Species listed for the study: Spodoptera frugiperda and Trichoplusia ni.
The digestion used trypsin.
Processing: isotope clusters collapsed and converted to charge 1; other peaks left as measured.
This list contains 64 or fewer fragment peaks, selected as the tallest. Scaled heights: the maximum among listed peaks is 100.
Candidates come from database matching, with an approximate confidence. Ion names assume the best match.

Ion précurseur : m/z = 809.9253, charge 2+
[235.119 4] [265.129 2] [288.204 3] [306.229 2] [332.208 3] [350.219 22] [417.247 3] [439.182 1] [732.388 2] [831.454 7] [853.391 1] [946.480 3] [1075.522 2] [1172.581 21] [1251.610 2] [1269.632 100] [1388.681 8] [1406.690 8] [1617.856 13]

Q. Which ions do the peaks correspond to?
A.
| m/z | ion |
|---|---|
| 288.204 | y2 +IR |
| 417.247 | y3 +E |
| 732.388 | y6 +SLD |
| 831.454 | y7 +V |
| 946.480 | y8 +D |
| 1075.522 | y9 +E |
| 1172.581 | y10 +P |
| 1269.632 | y11 +P |
| 1406.690 | y12 +H |
| 350.219 | b3 +IVH |
| 1251.610 | y11-H2O |
| 1388.681 | y12-H2O |
| 332.208 | b3-H2O |
| 235.119 | int. HP |
| 439.182 | int. PPED |

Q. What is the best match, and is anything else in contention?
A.
1) IVHPPEDVSLDEIR: 0.99

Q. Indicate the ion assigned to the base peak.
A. The peak at m/z 1269.632 is y11: the last 11 residues (PPEDVSLDEIR), charge 1+.

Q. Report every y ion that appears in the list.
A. y2, y3, y6, y7, y8, y9, y10, y11 and y12.

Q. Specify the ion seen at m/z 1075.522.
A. At m/z 1075.522: y9, corresponding to the last 9 residues (EDVSLDEIR), charge 1+.

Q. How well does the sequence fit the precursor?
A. The calculated value is m/z 809.9254, and the resulting error is -0.1 ppm.